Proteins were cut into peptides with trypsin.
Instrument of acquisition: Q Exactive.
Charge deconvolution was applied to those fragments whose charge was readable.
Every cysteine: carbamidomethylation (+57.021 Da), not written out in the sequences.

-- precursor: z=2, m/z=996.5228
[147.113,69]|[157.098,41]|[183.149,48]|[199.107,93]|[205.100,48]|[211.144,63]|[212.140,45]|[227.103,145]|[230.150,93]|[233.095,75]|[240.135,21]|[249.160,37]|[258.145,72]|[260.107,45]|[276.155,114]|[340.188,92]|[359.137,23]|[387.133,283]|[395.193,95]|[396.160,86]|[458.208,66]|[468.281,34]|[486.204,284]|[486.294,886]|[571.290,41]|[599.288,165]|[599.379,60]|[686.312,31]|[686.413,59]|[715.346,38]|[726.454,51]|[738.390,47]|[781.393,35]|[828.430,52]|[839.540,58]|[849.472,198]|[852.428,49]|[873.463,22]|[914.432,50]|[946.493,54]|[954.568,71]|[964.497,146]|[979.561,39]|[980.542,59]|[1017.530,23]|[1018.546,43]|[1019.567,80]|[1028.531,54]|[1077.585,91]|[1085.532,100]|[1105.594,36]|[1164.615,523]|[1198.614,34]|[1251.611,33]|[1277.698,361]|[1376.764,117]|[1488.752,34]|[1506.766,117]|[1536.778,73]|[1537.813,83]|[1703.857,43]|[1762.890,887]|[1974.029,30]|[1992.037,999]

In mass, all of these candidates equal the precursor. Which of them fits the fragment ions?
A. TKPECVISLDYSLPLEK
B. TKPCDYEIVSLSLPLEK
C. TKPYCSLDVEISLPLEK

It's A: TKPECVISLDYSLPLEK. Ion matches (b and y): 18 for A, 8 for B and 8 for C.

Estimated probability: 99%
Fragment annotation: 147.113 [y1], 183.149 [internal-LP-CO], 199.107 [internal-PE-CO], 211.144 [internal-LP], 212.140 [b2-H2O], 227.103 [internal-PE], 230.150 [b2], 258.145 [y2-H2O], 260.107 [internal-CV], 276.155 [y2], 340.188 [internal-PLE], 387.133 [internal-PEC], 468.281 [y4-H2O], 486.204 [internal-PECV], 486.294 [y4], 599.288 [internal-PECVI], 599.379 [y5], 686.413 [y6], 715.346 [b6], 828.430 [b7], 849.472 [y7], 946.493 [y8-H2O], 964.497 [y8], 1028.531 [b9], 1077.585 [y9], 1164.615 [y10], 1277.698 [y11], 1376.764 [y12], 1488.752 [b13-H2O], 1506.766 [b13], 1536.778 [y13], 1762.890 [y15], 1992.037 [precursor]